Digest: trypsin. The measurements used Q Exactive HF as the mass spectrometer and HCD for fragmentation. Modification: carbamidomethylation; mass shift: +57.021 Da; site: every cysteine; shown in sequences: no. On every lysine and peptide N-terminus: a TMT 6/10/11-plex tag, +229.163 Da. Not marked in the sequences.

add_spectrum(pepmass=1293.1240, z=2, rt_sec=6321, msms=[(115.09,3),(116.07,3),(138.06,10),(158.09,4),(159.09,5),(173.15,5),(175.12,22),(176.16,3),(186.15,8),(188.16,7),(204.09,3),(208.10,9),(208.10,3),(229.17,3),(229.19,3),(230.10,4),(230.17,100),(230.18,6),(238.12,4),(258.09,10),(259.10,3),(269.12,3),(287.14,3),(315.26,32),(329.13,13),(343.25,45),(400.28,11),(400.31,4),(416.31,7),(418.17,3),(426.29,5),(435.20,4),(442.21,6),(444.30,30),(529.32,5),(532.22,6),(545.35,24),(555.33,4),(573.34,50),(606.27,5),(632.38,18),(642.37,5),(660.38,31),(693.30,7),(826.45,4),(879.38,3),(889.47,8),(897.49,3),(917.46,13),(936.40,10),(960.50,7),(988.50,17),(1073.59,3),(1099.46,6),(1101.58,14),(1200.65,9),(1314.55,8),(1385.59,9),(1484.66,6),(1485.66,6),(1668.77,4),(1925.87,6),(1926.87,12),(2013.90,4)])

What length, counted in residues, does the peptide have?
The peptide is 21 residues long.

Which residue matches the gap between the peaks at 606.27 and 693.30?
The interval measures 87.03 and matches serine (S), residue mass 87.03.

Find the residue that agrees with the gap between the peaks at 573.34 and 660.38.
Observed difference: 87.04. Matching residue: serine (S). Residue mass: 87.03.

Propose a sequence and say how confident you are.
  LTESPCALVASQYGWSGNMER | 99%

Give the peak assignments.
158.09: y1-NH3+, 159.09: imm. W, 175.12: y1+, 230.10: PC-CO internal, 230.17: intact tag, 258.09: PC internal, 259.10: SGN internal, 287.14: y2-NH3+, 315.26: a1+, 329.13: PCA internal, 343.25: b1+, 416.31: a2+, 418.17: y3-NH3+, 426.29: b2-H2O+, 435.20: y3+, 442.21: PCAL internal, 444.30: b2+, 532.22: y4-NH3+, 545.35: a3+, 555.33: b3-H2O+, 573.34: b3+, 606.27: y5+, 632.38: a4+, 642.37: b4-H2O+, 660.38: b4+, 693.30: y6+, 879.38: y7+, 889.47: a6+, 917.46: b6+, 936.40: y8+, 960.50: a7+, 988.50: b7+, 1073.59: a8+, 1099.46: y9+, 1101.58: b8+, 1200.65: b9+, 1314.55: y11+, 1385.59: y12+, 1484.66: y13+, 1485.66: y13+ 13C, 1668.77: y15+, 1925.87: y17+, 1926.87: y17+ 13C